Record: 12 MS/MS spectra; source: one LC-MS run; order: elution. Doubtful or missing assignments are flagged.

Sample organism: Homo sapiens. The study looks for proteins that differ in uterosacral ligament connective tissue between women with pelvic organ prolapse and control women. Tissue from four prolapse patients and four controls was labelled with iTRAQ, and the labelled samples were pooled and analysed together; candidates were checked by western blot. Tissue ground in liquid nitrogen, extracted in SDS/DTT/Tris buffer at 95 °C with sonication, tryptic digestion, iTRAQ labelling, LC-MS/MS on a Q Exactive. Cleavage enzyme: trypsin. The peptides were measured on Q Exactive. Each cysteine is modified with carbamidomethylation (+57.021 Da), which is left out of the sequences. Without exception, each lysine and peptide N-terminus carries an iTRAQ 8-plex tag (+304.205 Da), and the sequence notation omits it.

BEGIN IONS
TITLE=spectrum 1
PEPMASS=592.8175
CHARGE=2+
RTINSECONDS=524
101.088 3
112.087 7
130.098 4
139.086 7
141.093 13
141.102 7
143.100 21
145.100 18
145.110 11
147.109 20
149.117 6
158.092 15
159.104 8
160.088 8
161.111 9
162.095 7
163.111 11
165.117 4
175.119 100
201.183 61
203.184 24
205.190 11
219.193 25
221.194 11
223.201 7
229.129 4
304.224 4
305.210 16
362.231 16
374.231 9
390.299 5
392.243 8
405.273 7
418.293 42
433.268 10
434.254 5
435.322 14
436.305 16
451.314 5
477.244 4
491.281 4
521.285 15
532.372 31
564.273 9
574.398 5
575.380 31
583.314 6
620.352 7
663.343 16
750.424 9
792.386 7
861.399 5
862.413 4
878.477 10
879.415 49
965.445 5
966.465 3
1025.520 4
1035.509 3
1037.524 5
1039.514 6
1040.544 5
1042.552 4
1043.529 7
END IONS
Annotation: 175.119 y_1 +R, 477.244 y_5, 564.273 y_6 +S, 663.343 y_7 +V, 792.386 y_8 +E, 392.243 b_1 +S, 521.285 b_2 +E, 620.352 b_3 +V, 158.092 y_1-NH3, 229.129 y_2-NH3, 583.314 parent-H2O^2+, 112.087 immonium R-NH3, 305.210 cleaved tag
Top hit: SEVSSGSAR at M+1
Reliability: 99%
Could also be: none found
Chemical formula: C40[13C]7H82N15[15N]O19
Taxon: Homo sapiens
Observed mass: 1183.620 Da (M+1 peak)

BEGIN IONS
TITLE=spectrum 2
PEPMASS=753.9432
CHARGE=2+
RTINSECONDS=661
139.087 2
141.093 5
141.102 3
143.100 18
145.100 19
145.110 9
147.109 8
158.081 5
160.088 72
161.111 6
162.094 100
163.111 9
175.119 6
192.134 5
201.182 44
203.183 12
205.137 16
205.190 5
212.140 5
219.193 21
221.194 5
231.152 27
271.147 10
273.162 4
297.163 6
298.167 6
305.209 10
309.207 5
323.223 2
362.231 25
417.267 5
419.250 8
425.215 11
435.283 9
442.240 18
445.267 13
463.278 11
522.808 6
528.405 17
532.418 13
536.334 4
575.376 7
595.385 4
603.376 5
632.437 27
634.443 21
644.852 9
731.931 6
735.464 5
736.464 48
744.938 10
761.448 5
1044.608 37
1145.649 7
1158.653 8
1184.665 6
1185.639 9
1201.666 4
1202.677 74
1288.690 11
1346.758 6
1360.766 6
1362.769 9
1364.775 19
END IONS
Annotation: 175.119 y_1 +R, 442.240 y_4 +P[Oxidation]GP, 1044.608 y_7 +P[Oxidation]GK, 522.808 y_7^2+, 1145.649 y_8 +T, 362.231 b_1 +G, 463.278 b_2 +T, 425.215 y_4-NH3, 445.267 b_2-H2O, 435.283 a_2, 744.938 parent-H2O^2+, 305.209 cleaved tag
Top hit: GTP[Oxidation]GKP[Oxidation]GPR
Reliability: 40%
Could also be: anything else, probability 60%
Observed mass: 1505.872 Da

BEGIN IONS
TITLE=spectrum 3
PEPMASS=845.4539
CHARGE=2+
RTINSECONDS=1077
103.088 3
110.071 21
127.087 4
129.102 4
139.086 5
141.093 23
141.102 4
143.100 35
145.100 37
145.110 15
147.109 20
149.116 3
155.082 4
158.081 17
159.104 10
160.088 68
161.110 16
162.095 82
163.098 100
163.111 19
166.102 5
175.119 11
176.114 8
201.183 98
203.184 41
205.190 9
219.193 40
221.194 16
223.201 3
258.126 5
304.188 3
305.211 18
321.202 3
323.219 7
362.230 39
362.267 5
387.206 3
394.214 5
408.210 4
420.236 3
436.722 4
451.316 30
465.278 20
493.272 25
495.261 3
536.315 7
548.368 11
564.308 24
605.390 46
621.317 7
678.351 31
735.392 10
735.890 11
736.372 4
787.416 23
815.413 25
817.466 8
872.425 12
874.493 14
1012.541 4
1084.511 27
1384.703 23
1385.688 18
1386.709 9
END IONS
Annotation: 451.316 y_1 +K, 548.368 y_2 +P, 605.390 y_3 +G, 817.466 y_5 +PD, 874.493 y_6 +G, 362.230 b_1 +G, 493.272 b_2 +M, 564.308 b_3 +A, 678.351 b_5 +GG, 815.413 b_6 +H, 408.210 b_6^2+, 872.425 b_7 +G, 436.722 b_7^2+, 1084.511 b_9 +PD, 465.278 a_2, 536.315 a_3, 787.416 a_6, 110.071 immonium H, 305.211 cleaved tag
Top hit: GMAGGHGPDGPK at M+1
Reliability: 99%
Could also be: none found
Chemical formula: C58[13C]14H117N21[15N]2O21S
Taxon: Homo sapiens
Observed mass: 1688.893 Da (M+1 peak)

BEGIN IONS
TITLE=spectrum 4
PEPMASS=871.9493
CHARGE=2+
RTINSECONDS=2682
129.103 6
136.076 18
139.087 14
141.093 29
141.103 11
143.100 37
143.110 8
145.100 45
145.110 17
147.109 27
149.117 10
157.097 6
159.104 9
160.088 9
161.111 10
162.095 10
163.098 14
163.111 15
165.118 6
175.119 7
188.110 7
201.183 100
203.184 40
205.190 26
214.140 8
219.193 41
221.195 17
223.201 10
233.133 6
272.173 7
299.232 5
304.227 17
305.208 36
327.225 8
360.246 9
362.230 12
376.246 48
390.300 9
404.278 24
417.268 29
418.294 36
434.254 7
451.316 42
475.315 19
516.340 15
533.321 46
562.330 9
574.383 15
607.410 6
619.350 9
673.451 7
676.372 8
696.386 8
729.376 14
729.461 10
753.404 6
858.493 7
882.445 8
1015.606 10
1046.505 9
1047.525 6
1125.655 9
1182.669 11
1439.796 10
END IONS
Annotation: 451.316 y_1 +K, 1046.505 y_6, 418.294 b_1 +I, 533.321 b_2 +D, 696.386 b_3 +Y, 753.404 b_4 +G, 882.445 b_5 +E, 390.300 a_1, 136.076 immonium Y, 305.208 cleaved tag
Top hit: IDYGEYMDK at M+1
Reliability: 99%
Could also be: none found
Chemical formula: C64[13C]14H120N16[15N]2O24S
Taxon: Homo sapiens
Observed mass: 1741.884 Da (M+1 peak)

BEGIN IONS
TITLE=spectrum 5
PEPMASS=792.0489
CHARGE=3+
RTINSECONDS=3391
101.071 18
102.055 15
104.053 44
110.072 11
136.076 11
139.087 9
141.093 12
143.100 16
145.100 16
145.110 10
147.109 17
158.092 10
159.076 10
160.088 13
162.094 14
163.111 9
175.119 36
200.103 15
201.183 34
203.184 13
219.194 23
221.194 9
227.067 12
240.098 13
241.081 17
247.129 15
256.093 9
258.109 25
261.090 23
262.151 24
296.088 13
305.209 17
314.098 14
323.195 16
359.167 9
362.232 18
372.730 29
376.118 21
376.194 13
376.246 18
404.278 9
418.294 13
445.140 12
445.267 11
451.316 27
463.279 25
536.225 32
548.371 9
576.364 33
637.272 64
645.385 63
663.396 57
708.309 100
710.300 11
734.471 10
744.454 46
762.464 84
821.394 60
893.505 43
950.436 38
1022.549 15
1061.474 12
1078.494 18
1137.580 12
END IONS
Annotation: 175.119 y_1 +R, 262.151 y_2 +S, 376.194 y_3 +N, 536.225 y_4 +C, 637.272 y_5 +T, 708.309 y_6 +A, 821.394 y_7 +I, 950.436 y_8 +E, 1078.494 y_9 +Q, 362.232 b_1 +G, 463.279 b_2 +T, 576.364 b_3 +L, 663.396 b_4 +S, 762.464 b_5 +V, 893.505 b_6 +M, 1022.549 b_7 +E, 1137.580 b_8 +D, 158.092 y_1-NH3, 359.167 y_3-NH3, 1061.474 y_9-NH3, 445.267 b_2-H2O, 645.385 b_4-H2O, 744.454 b_5-H2O, 548.371 a_3, 734.471 a_5, 159.076 internal-SA, 200.103 internal-AQ, 240.098 internal-QE-H2O, 258.109 internal-QE, 261.090 internal-ME, 376.118 internal-MED, 101.071 immonium Q, 102.055 immonium E, 104.053 immonium M
Top hit: GTLSVMEDSAQEIATCNSR at M+1
Reliability: 99%
Could also be: none found
Chemical formula: C88[13C]7H161N28[15N]O37S2
Taxon: Homo sapiens
Observed mass: 2373.125 Da (M+1 peak)

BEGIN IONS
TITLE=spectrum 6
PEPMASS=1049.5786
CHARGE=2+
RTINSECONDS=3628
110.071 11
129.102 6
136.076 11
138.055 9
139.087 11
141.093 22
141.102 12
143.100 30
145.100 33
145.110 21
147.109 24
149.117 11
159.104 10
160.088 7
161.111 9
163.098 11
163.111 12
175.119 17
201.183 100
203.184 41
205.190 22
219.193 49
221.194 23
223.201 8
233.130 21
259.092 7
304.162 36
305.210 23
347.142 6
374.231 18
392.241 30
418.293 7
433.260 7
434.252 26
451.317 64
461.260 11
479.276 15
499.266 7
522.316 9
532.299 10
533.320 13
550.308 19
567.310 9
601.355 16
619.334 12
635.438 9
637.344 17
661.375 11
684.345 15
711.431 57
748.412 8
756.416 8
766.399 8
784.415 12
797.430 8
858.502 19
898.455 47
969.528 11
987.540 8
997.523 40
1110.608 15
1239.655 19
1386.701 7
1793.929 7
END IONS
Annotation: 451.317 y_1 +K, 711.431 y_3 +PY, 858.502 y_4 +F, 987.540 y_5 +E, 392.241 b_1 +S, 479.276 b_2 +S, 550.308 b_3 +A, 637.344 b_4 +S, 784.415 b_5 +F, 898.455 b_6 +N, 997.523 b_7 +V, 1110.608 b_8 +I, 1239.655 b_9 +E, 1386.701 b_10 +F, 969.528 y_5-H2O, 461.260 b_2-H2O, 532.299 b_3-H2O, 619.334 b_4-H2O, 766.399 b_5-H2O, 522.316 a_3, 756.416 a_5, 136.076 immonium Y, 305.210 cleaved tag
Top hit: SSASFNVIEFPYK at M+1
Reliability: 99%
Could also be: none found
Chemical formula: C84[13C]14H149N21[15N]2O27
Taxon: Homo sapiens
Observed mass: 2097.143 Da (M+1 peak)

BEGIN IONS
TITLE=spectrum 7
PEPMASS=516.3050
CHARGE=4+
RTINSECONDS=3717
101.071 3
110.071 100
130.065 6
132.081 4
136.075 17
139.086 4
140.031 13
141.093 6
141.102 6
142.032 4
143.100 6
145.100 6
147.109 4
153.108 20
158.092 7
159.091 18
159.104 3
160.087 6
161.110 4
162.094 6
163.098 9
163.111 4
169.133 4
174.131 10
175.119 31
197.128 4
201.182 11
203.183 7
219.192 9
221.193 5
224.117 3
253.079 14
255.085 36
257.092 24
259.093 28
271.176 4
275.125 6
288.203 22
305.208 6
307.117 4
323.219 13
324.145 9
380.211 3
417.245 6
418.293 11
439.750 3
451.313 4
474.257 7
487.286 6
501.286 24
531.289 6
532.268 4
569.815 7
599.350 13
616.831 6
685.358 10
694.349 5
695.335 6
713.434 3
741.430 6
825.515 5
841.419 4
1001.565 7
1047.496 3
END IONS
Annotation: 175.119 y_1 +R, 599.350 y_5, 825.515 y_7 +LL, 1001.565 b_6, 501.286 b_6^2+, 569.815 b_7^2+ +H, 380.211 b_7^3+, 158.092 y_1-NH3, 271.176 b_2-NH3^2+, 101.071 immonium Q, 110.071 immonium H
Top hit: RPDSLQHVLLPVLDR
Reliability: 45%
Could also be: anything else, probability 55%
Observed mass: 2061.191 Da

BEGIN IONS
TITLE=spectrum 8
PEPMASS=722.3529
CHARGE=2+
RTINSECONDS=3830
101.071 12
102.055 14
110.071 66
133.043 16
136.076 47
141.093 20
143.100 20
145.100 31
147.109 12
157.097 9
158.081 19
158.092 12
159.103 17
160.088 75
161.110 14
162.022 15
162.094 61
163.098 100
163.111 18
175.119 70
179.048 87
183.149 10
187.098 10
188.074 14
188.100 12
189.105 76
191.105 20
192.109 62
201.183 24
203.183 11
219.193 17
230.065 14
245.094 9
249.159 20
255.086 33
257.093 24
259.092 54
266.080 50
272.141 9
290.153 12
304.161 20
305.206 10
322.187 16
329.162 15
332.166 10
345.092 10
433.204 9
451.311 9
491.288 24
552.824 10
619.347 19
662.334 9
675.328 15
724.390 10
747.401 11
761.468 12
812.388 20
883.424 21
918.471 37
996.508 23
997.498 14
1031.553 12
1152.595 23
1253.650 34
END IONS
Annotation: 179.048 y_1 +C, 266.080 y_2 +S, 491.288 b_1 +W, 619.347 b_2 +Q, 747.401 b_3 +Q, 918.471 b_5 +GN, 1031.553 b_6 +I, 101.071 immonium Q, 133.043 immonium C(cam)
Top hit: WQQGNIFSC
Reliability: 90%
Could also be: none found
Chemical formula: C57[13C]7H94N17[15N]O18S
Taxon: Homo sapiens
Observed mass: 1442.691 Da
Specificity: one end was not made by the enzyme

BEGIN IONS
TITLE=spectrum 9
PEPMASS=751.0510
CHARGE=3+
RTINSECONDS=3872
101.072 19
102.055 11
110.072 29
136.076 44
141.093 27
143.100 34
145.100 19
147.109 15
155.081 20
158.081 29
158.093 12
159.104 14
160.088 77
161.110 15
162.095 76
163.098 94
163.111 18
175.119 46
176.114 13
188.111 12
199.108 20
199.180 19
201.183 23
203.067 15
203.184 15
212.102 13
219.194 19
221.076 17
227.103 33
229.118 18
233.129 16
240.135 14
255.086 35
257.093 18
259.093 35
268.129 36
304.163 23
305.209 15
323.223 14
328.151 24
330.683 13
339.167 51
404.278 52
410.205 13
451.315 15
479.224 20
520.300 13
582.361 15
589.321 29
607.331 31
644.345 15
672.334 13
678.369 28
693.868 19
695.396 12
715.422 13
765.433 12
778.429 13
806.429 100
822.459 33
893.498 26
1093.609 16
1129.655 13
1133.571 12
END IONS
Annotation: 221.076 y_2 +DS, 520.300 b_3 +TGG, 607.331 b_4 +S, 678.369 b_5 +A, 806.429 b_6 +Q, 1133.571 b_9 +PET, 203.067 y_2-H2O, 589.321 b_4-H2O, 778.429 a_6, 101.072 immonium Q, 102.055 immonium E, 136.076 immonium Y, 305.209 cleaved tag
Top hit: TGGSAQPETPYSGPGLLIDS
Reliability: 85%
Could also be: anything else, probability 15%
Chemical formula: C91[13C]7H155N24[15N]O35
Taxon: Homo sapiens
Observed mass: 2250.131 Da
Specificity: one end was not made by the enzyme

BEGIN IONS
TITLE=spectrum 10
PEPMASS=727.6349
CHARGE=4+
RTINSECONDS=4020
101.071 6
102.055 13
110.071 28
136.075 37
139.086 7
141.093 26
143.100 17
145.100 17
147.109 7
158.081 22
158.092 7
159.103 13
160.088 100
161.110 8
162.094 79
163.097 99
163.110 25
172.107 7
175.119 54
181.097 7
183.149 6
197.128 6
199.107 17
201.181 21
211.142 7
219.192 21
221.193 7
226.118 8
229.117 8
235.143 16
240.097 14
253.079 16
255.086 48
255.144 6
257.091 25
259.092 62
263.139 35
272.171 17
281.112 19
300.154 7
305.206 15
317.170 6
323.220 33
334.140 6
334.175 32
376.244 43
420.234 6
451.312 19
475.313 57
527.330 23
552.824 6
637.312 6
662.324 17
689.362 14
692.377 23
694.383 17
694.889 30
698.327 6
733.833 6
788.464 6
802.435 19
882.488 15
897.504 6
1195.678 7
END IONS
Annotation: 175.119 y_1 +R, 272.171 y_2 +P, 527.330 y_5 +GVV, 376.244 b_1 +A, 475.313 b_2 +V, 897.504 b_6, 158.092 y_1-NH3, 255.144 y_2-NH3, 101.071 immonium Q, 102.055 immonium E
Top hit: AVPPNNSNAAEDDLPTVELQGVVPR at M+1
Reliability: 75%
Could also be: AVPPNNSNAAEDDLPTVELQ[Deamidated]GVVPR, probability 5%; anything else, probability 20%
Observed mass: 2906.510 Da (M+1 peak)

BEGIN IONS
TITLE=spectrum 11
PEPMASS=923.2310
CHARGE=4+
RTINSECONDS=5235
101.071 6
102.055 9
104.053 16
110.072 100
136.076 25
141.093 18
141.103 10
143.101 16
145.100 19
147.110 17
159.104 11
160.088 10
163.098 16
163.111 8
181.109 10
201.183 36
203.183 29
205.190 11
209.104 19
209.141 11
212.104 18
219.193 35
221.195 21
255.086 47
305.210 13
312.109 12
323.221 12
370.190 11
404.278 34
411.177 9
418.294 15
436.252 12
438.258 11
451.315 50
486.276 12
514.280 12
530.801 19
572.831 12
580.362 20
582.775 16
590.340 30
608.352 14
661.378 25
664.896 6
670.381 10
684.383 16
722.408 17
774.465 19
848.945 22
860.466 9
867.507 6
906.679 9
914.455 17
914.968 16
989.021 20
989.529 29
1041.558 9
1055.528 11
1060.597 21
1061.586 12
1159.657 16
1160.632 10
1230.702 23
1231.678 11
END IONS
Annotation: 451.315 y_1 +K, 580.362 y_2 +Q[Deamidated], 590.340 b_3 +DVA, 661.378 b_4 +A, 774.465 b_5 +I, 101.071 immonium Q, 102.055 immonium E, 104.053 immonium M, 110.072 immonium H, 305.210 cleaved tag
Top hit: DVAAIQARVDALERESQQLM[Oxidation]DSHPEQ[Deamidated]K
Reliability: 30%
Could also be: DVAAIQARVDALERESQQLM[Oxidation]DSHPEQK at M+1, probability 15%; DVAAIQARVDALERESQQLMDSHP[Oxidation]EQK at M+1, probability 5%; anything else, probability 50%
Observed mass: 3688.895 Da

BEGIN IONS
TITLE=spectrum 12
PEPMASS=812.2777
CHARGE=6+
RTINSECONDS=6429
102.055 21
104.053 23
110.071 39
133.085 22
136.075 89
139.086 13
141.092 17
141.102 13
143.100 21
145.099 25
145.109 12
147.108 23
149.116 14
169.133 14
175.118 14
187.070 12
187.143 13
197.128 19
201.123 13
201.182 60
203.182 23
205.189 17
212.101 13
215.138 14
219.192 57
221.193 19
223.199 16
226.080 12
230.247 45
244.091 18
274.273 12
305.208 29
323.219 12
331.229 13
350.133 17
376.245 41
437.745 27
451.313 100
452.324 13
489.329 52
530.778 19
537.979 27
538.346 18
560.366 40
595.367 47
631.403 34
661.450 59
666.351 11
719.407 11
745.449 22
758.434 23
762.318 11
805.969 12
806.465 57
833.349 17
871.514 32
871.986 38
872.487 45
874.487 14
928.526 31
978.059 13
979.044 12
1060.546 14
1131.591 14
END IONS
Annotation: 451.313 y_1 +K, 538.346 y_2 +S, 595.367 y_3 +G, 758.434 y_4 +Y, 376.245 b_1 +A, 489.329 b_2 +I, 560.366 b_3 +A, 631.403 b_4 +A, 745.449 b_5 +N, 874.487 b_6 +E, 1060.546 b_8 +AD, 1131.591 b_9 +A, 244.091 internal-DAG, 350.133 internal-YDA, 102.055 immonium E, 136.075 immonium Y, 305.208 cleaved tag
Top hit: AIAANEADAVTLDAGLVYDAYLAPNNLKPVVAEFYGSK at M+2
Reliability: 75%
Could also be: AIAANEADAVTLDAGLVYDAYLAPNN[Deamidated]LKPVVAEFYGSK at M+1, probability 5%; AIAANEADAVTLDAGLVYDAYLAPN[Deamidated]NLKPVVAEFYGSK at M+1, probability 5%
Taxon: Homo sapiens
Observed mass: 4867.623 Da (M+2 peak)